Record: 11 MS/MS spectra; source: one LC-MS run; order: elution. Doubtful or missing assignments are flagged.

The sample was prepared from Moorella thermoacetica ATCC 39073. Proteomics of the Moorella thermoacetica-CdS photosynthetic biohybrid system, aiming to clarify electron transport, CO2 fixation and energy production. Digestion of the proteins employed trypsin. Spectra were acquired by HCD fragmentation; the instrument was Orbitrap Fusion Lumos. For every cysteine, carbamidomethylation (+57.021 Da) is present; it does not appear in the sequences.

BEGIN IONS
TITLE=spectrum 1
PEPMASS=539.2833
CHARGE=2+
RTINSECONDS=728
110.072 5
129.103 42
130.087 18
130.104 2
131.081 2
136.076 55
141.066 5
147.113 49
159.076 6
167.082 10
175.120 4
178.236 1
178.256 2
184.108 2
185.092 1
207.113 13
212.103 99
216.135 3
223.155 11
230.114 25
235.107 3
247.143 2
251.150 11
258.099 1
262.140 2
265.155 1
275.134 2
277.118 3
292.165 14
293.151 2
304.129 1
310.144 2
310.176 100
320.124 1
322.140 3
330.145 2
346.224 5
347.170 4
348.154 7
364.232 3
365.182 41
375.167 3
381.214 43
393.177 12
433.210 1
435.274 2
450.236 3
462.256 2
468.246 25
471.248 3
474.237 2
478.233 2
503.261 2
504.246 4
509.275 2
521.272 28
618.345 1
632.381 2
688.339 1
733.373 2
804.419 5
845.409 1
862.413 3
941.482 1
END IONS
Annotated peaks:
- y1, 147.113
- y2, 262.140
- y4, 462.256
- y6, 618.345
- y7, 733.373
- y8, 862.413
- b2, 216.135
- y1-H2O, 129.103
- y1-NH3, 130.087
- y1-H2O M+1, 130.104
Suggested sequence: SKEN[+0.9840]GVSLDK
Confidence: speculative
Other candidates: SKENGVSLDK at M+1 [speculative]
A deamidated peptide is hard to tell from a heavier isotope of the unmodified one.

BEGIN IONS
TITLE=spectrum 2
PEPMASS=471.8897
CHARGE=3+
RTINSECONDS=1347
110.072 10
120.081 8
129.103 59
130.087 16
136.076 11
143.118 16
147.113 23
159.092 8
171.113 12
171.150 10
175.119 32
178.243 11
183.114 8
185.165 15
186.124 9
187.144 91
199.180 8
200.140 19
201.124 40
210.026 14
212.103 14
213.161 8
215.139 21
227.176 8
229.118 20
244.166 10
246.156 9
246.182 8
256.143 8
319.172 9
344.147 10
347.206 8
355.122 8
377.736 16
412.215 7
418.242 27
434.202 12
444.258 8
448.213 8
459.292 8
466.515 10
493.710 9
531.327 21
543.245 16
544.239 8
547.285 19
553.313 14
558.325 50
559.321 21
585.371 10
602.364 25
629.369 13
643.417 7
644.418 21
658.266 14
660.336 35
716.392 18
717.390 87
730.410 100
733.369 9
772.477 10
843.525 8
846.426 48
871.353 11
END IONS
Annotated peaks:
- y1, 175.119
- y2, 246.156
- y4, 543.245
- y5, 658.266
- y8++, 493.710
- y9++, 544.239
- a2, 129.103
- immonium H, 110.072
Suggested sequence: GVLGTN[+0.9840]NVDHCAR
Confidence: tentative
Other candidates: GVLGTNN[+0.9840]VDHCAR [speculative]
The doubt is over which residue is modified.

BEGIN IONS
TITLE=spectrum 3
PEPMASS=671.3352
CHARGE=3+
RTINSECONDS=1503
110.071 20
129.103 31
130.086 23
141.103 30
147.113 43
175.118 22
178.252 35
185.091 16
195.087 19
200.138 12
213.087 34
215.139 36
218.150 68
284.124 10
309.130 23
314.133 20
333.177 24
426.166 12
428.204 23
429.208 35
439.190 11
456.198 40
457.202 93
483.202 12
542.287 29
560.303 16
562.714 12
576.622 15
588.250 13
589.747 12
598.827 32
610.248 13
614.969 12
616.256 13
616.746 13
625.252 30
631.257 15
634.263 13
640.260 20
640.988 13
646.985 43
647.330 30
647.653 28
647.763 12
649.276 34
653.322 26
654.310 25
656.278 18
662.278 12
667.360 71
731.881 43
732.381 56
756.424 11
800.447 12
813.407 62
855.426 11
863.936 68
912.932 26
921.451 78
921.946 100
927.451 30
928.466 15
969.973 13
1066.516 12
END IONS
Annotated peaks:
- y1, 175.118
- y8, 927.451
- y9++, 542.287
- y10++, 598.827
- y11++, 667.360
- y12++, 731.881
- y13++, 813.407
- y14++, 863.936
- y15++, 921.451
- y16++, 969.973
- y16+++, 646.985
- b3, 284.124
- y14-NH3++, 855.426
- y15-NH3++, 912.932
- a2, 141.103
- int(PDT), 314.133
- immonium H, 110.071
- y12++ M+1, 732.381
- y15++ M+1, 921.946
Suggested sequence: APDTYEHIRPQQVGNER at M+2
Confidence: firm
PTMs: none
Elemental formula: C85H132N28O29

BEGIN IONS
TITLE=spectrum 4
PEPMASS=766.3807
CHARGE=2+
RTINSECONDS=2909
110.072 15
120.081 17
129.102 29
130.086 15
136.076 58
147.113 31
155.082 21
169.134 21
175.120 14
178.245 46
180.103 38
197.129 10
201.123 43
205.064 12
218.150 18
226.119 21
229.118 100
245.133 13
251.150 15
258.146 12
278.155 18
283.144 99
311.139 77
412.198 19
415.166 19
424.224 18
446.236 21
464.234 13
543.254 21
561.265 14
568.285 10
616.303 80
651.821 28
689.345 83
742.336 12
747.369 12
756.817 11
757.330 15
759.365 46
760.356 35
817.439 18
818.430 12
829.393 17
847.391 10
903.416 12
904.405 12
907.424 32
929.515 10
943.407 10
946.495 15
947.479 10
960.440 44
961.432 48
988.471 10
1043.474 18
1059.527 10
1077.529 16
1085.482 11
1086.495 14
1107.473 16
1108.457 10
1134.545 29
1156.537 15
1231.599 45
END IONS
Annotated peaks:
- y1, 147.113
- y2, 278.155
- y3, 464.234
- y5, 689.345
- y6, 817.439
- y8, 1077.529
- y9, 1134.545
- y10, 1231.599
- y10++, 616.303
- y11++, 651.821
- b2, 229.118
- y1-H2O, 129.102
- y1-NH3, 130.086
- a2, 201.123
- int(APG), 226.119
- int(PQW), 412.198
- int(PGME), 415.166
Suggested sequence: VEAPGMEKPQWMK at M+1
Confidence: firm
PTMs: none
Elemental formula: C68H107N17O19S2

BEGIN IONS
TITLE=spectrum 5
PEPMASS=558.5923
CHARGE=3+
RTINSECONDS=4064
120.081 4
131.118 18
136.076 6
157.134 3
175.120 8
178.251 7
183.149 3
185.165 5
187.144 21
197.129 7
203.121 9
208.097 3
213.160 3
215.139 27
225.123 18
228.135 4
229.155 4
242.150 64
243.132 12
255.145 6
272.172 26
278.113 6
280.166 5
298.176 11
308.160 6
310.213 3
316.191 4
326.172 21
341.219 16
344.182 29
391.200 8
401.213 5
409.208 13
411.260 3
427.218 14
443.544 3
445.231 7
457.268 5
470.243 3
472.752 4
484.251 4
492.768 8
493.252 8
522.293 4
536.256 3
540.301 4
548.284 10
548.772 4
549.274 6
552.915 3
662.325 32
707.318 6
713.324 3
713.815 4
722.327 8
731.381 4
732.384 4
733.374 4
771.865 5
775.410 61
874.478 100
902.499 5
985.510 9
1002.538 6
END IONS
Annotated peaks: none
Suggested sequence: not identified

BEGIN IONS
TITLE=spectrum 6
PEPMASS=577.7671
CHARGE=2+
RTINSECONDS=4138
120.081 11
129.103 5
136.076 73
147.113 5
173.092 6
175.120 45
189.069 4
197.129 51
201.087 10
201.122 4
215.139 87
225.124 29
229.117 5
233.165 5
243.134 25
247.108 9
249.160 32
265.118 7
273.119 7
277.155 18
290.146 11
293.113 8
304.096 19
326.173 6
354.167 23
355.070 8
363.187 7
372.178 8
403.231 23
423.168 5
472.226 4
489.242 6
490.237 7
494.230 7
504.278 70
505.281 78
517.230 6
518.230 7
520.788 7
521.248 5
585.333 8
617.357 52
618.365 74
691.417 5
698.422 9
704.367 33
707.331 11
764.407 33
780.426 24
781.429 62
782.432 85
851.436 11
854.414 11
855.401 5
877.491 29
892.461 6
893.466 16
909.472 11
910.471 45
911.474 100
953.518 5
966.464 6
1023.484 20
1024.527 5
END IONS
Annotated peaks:
- y1, 147.113
- y3, 363.187
- y4, 494.230
- y6, 704.367
- y7, 851.436
- y8, 966.464
- y9, 1023.484
- b2, 189.069
- b3, 304.096
- y1-H2O, 129.103
- immonium F, 120.081
Suggested sequence: MGDFPLMTDK
Confidence: good
PTMs: none
Elemental formula: C50H79N11O16S2
Termini: one end was not made by the enzyme

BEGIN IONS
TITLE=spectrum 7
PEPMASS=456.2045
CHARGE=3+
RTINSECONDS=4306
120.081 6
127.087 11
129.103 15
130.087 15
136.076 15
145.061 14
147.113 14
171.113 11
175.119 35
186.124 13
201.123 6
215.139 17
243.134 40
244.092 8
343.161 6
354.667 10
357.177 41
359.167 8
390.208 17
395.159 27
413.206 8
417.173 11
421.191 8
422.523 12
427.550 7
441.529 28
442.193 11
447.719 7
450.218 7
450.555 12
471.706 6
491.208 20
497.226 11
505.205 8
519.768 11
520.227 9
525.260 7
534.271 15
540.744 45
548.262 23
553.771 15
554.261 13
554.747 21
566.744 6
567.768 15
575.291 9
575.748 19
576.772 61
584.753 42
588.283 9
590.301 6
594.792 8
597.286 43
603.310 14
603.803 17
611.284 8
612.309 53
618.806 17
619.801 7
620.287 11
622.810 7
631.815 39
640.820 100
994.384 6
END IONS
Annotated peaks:
- y1, 175.119
- y3, 421.191
- y4, 534.271
- y8++, 471.706
- y10++, 584.753
- y11+++, 422.523
- y10-H2O++, 575.748
- a2, 171.113
Suggested sequence: TPPELAADLMDR plus a calcium ion in place of two protons (+37.947 Da), site not determined
Confidence: tentative

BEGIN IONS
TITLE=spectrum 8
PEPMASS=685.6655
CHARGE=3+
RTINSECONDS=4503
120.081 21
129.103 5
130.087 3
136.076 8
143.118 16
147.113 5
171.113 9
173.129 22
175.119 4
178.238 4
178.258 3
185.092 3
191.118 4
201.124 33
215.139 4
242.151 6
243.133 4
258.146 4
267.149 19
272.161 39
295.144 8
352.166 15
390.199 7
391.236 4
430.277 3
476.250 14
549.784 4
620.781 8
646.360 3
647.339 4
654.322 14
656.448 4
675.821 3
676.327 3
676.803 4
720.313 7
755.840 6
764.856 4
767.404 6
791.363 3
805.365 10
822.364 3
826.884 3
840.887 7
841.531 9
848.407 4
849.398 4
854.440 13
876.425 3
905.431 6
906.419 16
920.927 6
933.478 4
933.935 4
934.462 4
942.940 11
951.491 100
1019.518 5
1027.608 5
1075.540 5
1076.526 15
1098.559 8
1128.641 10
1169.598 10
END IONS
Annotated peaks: none
Suggested sequence: not identified

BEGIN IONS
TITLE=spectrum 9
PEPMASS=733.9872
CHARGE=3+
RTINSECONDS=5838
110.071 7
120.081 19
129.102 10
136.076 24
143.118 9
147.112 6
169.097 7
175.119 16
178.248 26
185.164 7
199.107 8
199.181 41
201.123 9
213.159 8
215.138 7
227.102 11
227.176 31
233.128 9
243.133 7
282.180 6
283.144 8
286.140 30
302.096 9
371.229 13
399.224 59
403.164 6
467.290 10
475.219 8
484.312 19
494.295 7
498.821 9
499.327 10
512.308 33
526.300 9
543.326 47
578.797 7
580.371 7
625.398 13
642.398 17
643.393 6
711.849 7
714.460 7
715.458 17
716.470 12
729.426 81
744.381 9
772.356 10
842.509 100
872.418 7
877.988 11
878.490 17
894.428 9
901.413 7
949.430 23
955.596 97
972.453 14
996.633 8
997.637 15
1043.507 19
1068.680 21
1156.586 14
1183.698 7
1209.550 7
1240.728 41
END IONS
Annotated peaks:
- y9, 949.430
- y9++, 475.219
- y11, 1209.550
- a2, 283.144
- immonium H, 110.071
- immonium F, 120.081
- immonium Y, 136.076
Suggested sequence: FYCLEMFPYPSGNLHMGH
Confidence: speculative

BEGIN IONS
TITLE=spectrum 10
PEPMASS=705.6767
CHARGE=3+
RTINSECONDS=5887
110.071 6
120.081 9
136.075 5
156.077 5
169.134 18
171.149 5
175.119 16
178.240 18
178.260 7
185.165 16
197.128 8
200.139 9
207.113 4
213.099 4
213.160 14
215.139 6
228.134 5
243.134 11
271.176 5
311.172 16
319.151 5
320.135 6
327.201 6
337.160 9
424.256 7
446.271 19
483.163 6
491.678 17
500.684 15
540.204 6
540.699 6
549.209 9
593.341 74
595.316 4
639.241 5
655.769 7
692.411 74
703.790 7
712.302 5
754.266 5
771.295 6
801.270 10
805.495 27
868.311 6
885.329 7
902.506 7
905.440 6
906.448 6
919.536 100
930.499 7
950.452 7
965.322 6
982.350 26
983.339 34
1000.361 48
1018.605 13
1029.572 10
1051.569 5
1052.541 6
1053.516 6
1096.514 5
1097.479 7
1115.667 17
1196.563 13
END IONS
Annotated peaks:
- y1, 175.119
- y4, 446.271
- y5, 593.341
- y6, 692.411
- y7, 805.495
- y8, 919.536
- y9, 1018.605
- y10, 1115.667
- b3, 337.160
- b7, 771.295
- b8, 885.329
- b9, 1000.361
- b9++, 500.684
- b10++, 549.209
- b12++, 655.769
- b13++, 712.302
- y2-NH3, 271.176
- y8-NH3, 902.506
- b3-H2O, 319.151
- b3-NH3, 320.135
- b6-NH3, 639.241
- b7-NH3, 754.266
- b8-NH3, 868.311
- b9-H2O, 982.350
- b9-NH3, 983.339
- b9-H2O++, 491.678
- b10-H2O++, 540.204
- b10-NH3++, 540.699
- b13-NH3++, 703.790
- int(PV-CO), 169.134
- int(LV-CO), 185.165
- int(PV), 197.128
- int(NL-CO), 200.139
- int(LV), 213.160
- int(NL), 228.134
- int(PVN), 311.172
- int(VNL), 327.201
- int(PVNL), 424.256
- immonium H, 110.071
- immonium F, 120.081
Suggested sequence: QAHMGMDNDPVNLVFSAIR
Confidence: firm
PTMs: none
Elemental formula: C90H143N27O28S2
Termini: one end was not made by the enzyme

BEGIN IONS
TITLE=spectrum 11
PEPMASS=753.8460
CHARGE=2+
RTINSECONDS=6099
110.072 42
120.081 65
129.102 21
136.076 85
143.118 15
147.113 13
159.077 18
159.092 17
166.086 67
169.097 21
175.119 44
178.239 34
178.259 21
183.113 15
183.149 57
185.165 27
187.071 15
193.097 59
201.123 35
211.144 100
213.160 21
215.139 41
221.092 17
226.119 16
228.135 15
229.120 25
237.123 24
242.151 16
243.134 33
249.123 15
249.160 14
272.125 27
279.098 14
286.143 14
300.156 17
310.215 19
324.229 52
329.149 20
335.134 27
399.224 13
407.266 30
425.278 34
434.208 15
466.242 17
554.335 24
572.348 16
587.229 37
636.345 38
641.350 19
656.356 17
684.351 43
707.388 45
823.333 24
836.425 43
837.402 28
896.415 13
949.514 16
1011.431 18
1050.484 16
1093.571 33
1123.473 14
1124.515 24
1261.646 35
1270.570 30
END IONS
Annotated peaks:
- y1, 166.086
- y2, 237.123
- y7, 823.333
- b2, 221.092
- b3, 335.134
- b4, 434.208
- b6, 684.351
- b11, 1270.570
- a2, 193.097
- a6, 656.356
- int(PMGWD), 587.229
- immonium H, 110.072
- immonium F, 120.081
- immonium Y, 136.076
- immonium W, 159.092
Suggested sequence: GYNVLHPMGWDAF
Confidence: firm
PTMs: none
Elemental formula: C71H95N17O18S
Termini: one end was not made by the enzyme